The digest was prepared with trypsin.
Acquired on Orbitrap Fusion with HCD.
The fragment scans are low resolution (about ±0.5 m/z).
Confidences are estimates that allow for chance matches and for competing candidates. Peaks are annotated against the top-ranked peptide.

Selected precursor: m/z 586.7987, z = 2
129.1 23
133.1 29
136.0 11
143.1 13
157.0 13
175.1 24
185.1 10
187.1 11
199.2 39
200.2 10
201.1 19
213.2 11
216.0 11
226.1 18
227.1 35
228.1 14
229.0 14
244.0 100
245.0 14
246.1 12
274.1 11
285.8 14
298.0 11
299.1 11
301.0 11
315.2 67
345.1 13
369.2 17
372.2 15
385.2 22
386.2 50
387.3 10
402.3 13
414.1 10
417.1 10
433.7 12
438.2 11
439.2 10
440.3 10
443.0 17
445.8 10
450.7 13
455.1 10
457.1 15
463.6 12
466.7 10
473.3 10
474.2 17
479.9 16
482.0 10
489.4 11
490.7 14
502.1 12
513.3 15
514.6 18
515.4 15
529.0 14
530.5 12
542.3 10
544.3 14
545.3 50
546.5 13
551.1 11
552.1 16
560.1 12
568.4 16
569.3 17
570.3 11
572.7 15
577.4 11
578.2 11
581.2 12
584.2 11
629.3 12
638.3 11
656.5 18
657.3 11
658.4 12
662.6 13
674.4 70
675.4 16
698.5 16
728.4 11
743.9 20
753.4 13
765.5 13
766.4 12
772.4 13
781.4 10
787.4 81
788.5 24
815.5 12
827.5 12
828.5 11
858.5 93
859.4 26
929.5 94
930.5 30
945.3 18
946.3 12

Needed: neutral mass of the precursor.
1171.583 Da; that is (m/z − 1.00728) times 2.

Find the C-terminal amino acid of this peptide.
Residue: arginine (R).

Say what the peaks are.
175.1 [y1]; 474.2 [y4]; 545.3 [y5]; 674.4 [y6]; 787.4 [y7]; 858.5 [y8]; 929.5 [y9]; 244.0 [b2]; 315.2 [b3]; 386.2 [b4]; 226.1 [b2-H2O]; 227.1 [b2-NH3]; 369.2 [b4-NH3]; 216.0 [a2]; 387.3 [b4 iso1]; 546.5 [y5 iso1]; 675.4 [y6 iso1]; 788.5 [y7 iso1]; 859.4 [y8 iso1]; 930.5 [y9 iso1]

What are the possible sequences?
#1 DQAALEAEVAR | firm, 99%

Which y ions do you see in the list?
y1, y4, y5, y6, y7, y8 and y9.

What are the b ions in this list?
b2, b3 and b4.

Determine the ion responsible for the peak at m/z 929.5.
The peak at m/z 929.5 is the ion y9, which here means the last 9 residues (AALEAEVAR), charge 1+.

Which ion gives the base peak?
That's b2 at m/z 244.0, in other words the first 2 residues (DQ), charge 1+.